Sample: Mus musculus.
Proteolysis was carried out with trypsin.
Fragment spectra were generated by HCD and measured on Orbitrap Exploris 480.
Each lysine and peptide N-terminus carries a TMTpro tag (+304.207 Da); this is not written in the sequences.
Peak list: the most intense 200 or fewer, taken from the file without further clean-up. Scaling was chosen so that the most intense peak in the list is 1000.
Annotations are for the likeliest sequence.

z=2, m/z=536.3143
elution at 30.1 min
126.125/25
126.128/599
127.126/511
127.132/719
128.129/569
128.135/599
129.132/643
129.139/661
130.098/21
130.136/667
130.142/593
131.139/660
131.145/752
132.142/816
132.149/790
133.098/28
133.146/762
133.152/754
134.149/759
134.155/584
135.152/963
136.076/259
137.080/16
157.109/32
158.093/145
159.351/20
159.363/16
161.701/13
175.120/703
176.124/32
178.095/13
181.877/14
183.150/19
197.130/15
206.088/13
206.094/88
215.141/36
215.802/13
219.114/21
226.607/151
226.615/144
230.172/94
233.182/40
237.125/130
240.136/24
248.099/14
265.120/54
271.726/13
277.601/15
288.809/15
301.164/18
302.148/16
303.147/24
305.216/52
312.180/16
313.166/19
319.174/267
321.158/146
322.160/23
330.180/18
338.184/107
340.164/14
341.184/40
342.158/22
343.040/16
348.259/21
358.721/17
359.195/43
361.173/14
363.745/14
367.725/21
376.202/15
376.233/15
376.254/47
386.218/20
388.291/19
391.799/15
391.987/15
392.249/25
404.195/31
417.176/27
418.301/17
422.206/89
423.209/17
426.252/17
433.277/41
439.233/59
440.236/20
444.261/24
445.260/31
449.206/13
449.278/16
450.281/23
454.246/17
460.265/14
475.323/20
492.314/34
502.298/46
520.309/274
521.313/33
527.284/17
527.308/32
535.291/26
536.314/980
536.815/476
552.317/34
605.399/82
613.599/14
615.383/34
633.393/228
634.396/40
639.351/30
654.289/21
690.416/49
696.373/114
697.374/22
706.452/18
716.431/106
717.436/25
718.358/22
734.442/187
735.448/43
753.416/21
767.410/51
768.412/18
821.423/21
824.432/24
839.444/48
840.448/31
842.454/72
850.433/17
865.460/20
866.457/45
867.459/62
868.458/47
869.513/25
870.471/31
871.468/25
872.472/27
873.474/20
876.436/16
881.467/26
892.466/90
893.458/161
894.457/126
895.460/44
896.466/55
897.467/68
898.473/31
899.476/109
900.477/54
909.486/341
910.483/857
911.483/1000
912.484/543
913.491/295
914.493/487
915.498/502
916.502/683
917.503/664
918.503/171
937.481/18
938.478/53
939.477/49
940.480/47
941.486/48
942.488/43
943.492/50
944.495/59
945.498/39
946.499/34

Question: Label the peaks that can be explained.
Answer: 175.120 (y1 +R); 338.184 (y2 +Y); 439.233 (y3 +T); 552.317 (y4 +I); 639.351 (y5 +S); 696.373 (y6 +G); 376.254 (b1 +A); 433.277 (b2 +G); 520.309 (b3 +S); 633.393 (b4 +I); 734.442 (b5 +T); 157.109 (y1-H2O); 158.093 (y1-NH3); 321.158 (y2-NH3); 422.206 (y3-NH3); 502.298 (b3-H2O); 615.383 (b4-H2O); 716.431 (b5-H2O); 348.259 (a1); 492.314 (a3); 605.399 (a4); 527.308 (p-H2O^2+); 536.314 (p^2+); 359.195 (internal GSIT); 136.076 (Y immonium); 305.216 (intact tag); 126.125 (reporter ion); 126.128 (reporter ion); 127.126 (reporter ion); 127.132 (reporter ion); 128.129 (reporter ion); 128.135 (reporter ion); 129.132 (reporter ion); 129.139 (reporter ion); 130.136 (reporter ion); 130.142 (reporter ion); 131.139 (reporter ion); 131.145 (reporter ion); 132.142 (reporter ion); 132.149 (reporter ion); 133.146 (reporter ion); 133.152 (reporter ion); 134.149 (reporter ion); 134.155 (reporter ion); 135.152 (reporter ion); 137.080 (Y immonium isotope); 176.124 (y1 isotope); 322.160 (y2-NH3 isotope); 423.209 (y3-NH3 isotope); 440.236 (y3 isotope); 521.313 (b3 isotope); 536.815 (p^2+ isotope); 634.396 (b4 isotope); 697.374 (y6 isotope); 717.436 (b5-H2O isotope); 735.448 (b5 isotope)

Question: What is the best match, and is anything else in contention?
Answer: AGSITYR, high, 99%

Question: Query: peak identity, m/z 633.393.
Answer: It is b4 at m/z 633.393: the first 4 residues (AGSI), charge 1+.